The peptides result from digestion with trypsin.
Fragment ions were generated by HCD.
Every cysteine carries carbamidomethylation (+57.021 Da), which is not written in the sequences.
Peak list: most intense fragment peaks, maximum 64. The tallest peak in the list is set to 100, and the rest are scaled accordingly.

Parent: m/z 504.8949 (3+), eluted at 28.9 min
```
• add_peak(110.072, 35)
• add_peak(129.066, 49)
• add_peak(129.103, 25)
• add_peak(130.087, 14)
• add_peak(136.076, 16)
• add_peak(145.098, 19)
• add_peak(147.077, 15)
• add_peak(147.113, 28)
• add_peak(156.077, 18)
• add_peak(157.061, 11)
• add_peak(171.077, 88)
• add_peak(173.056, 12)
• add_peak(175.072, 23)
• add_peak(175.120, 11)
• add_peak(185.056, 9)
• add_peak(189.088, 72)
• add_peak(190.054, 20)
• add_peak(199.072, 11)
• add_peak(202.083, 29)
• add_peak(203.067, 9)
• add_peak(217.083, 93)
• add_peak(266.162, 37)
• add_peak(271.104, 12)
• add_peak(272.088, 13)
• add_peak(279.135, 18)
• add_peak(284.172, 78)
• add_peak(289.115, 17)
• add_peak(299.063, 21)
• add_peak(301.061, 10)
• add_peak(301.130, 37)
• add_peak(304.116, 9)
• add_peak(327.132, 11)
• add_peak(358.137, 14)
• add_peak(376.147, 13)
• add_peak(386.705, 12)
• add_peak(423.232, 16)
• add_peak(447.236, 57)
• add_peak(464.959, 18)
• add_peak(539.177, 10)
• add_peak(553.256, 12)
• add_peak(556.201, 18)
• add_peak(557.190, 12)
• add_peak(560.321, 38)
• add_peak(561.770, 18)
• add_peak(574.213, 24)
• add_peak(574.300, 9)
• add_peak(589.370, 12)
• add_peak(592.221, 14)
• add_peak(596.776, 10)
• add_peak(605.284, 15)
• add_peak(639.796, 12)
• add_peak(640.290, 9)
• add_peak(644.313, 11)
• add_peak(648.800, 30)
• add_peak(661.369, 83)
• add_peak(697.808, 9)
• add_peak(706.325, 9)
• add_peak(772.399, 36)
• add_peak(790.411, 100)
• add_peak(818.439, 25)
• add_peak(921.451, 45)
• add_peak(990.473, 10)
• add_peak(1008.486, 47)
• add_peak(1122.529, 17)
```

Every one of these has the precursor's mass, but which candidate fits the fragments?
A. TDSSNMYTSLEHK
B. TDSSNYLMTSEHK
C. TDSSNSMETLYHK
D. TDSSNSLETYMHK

C, TDSSNSMETLYHK. Ion matches (b and y): 10 for A, 10 for B, 15 for C and 12 for D.

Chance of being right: 99%
Peak identities: imm. H at 110.072; y1-H2O at 129.103; y1-NH3 at 130.087; imm. Y at 136.076; SS-CO internal at 147.077; y1 at 147.113; SS-H2O internal at 157.061; SS internal at 175.072; DS-H2O internal at 185.056; a2 at 189.088; b2-H2O at 199.072; SN internal at 202.083; DS internal at 203.067; b2 at 217.083; y2-H2O at 266.162; SSN-H2O internal at 271.104; y2 at 284.172; SSN internal at 289.115; YH internal at 301.130; b3 at 304.116; SSNS internal at 376.147; y6-H2O++ at 386.705; y3 at 447.236; y9-NH3++ at 553.256; y4 at 560.321; y9++ at 561.770; b6-H2O at 574.213; b6 at 592.221; y10-NH3++ at 596.776; y10++ at 605.284; y11-H2O++ at 639.796; y11-NH3++ at 640.290; y11++ at 648.800; y5 at 661.369; y6-H2O at 772.399; y6 at 790.411; y7 at 921.451; y8-H2O at 990.473; y8 at 1008.486; y9 at 1122.529